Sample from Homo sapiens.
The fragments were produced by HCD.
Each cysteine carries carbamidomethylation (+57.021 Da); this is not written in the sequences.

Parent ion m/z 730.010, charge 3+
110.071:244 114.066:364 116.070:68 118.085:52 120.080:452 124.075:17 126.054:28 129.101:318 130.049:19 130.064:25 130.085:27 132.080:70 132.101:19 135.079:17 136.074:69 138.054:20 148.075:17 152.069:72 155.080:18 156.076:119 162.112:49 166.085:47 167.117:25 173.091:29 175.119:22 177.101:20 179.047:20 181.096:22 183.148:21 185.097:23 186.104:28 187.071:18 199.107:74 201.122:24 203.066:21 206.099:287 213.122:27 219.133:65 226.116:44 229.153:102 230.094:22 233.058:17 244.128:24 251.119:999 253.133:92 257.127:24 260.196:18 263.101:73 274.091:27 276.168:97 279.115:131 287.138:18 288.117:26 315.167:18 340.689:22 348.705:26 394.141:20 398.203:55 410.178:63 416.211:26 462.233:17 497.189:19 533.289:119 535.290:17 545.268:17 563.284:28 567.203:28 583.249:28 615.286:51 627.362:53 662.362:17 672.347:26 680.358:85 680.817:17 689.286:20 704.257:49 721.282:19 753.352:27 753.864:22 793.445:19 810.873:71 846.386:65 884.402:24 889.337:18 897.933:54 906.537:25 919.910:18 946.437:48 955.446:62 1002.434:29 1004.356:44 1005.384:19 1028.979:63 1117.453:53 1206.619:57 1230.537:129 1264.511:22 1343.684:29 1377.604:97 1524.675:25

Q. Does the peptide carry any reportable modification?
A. No modifications to list.

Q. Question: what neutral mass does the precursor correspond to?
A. Applying (m/z − 1.00728) × 3 yields 2187.008 Da.

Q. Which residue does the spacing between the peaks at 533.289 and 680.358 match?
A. gap=147.069; residue=phenylalanine (F); residue mass=147.068

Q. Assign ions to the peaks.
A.
- y(1), 118.09
- y(2), 219.13
- y(5), 533.29
- y(6), 680.36
- y(7), 793.45
- y(11), 1206.62
- y(12), 1343.68
- y(12)++, 672.35
- y(16)++, 897.93
- y(17)++, 955.45
- y(18)++, 1028.98
- b(2), 279.12
- b(3), 394.14
- y(2)-H2O, 201.12
- y(17)-H2O++, 946.44
- a(2), 251.12
- internal-AT-H2O, 155.08
- internal-AT, 173.09
- internal-DA, 187.07
- internal-DS, 203.07
- internal-KD, 244.13
- internal-FD, 263.10
- internal-FK, 276.17
- internal-DAT, 288.12
- internal-KDA, 315.17
- internal-KDAT, 416.21
- internal-FKDA, 462.23
- imm(H), 110.07
- imm(F), 120.08
- imm(Y), 136.07

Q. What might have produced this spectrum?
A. MFDSSNYHGQDLLFKDATV
Confidence: 0.99

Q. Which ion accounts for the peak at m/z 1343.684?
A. m/z 1343.684 is y(12): the last 12 residues (HGQDLLFKDATV), charge 1+.